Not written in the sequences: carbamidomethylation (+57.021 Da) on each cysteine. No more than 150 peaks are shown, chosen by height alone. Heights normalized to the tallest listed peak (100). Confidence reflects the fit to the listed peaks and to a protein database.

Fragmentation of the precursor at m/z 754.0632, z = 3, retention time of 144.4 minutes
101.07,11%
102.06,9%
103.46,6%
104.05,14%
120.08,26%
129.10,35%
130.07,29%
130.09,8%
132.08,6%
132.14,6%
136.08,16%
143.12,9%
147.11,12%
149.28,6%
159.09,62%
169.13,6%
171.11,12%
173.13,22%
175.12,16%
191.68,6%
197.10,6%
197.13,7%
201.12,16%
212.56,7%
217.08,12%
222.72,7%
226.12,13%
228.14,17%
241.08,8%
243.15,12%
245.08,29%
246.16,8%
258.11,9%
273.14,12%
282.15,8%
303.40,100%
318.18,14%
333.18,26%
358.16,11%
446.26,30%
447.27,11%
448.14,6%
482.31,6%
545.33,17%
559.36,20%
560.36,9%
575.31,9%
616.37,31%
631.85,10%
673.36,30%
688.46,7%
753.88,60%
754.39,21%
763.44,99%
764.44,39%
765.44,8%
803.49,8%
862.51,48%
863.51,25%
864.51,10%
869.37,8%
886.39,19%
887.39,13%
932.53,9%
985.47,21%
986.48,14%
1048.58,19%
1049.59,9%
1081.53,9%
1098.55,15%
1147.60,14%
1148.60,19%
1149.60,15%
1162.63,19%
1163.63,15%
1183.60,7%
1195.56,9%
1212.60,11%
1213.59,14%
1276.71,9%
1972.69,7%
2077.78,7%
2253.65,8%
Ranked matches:
- NKEQEQEVLNWVFAVIGEK (prob. 0.99)
Calculated monoisotopic mass: 2259.1535 Da; Precursor error: +6.3 ppm; Share of listed intensity explained: 54%; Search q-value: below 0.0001; Species: Drosophila melanogaster; Measured neutral mass: 2259.168 Da
Ions assigned:
* 763.44 = y7
* 159.09 = immonium W
* 862.51 = y8
* 764.44 = y7 isotope
* 129.10 = y1-H2O
* 616.37 = y6
* 446.26 = y4
* 333.18 = y3
* 120.08 = immonium F
* 863.51 = y8 isotope
* 985.47 = b8
* 1048.58 = y9
* 1162.63 = y10
* 886.39 = b7
* 545.33 = y5
* 228.14 = LN internal
* 1163.63 = y10 isotope
* 1098.55 = b9
* 318.18 = VFA internal
* 986.48 = b8 isotope
* 887.39 = b7 isotope
* 226.12 = b2-NH3
* 171.11 = AV internal
* 147.11 = y1
* 243.15 = b2
* 447.27 = y4 isotope
* 101.07 = immonium Q
* 1212.60 = b10
* 864.51 = y8 2nd isotope
* 143.12 = AV-CO internal
* 102.06 = immonium E
* 1195.56 = b10-NH3
* 1049.59 = y9 isotope
* 258.11 = EQ internal
* 1081.53 = b9-NH3
* 869.37 = b7-NH3
* 765.44 = y7 2nd isotope
* 130.09 = y1-NH3

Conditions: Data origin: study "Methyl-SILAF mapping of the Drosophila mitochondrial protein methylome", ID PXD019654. organism=Drosophila melanogaster. Proteolysis was carried out with trypsin. The data were collected using HCD fragmentation.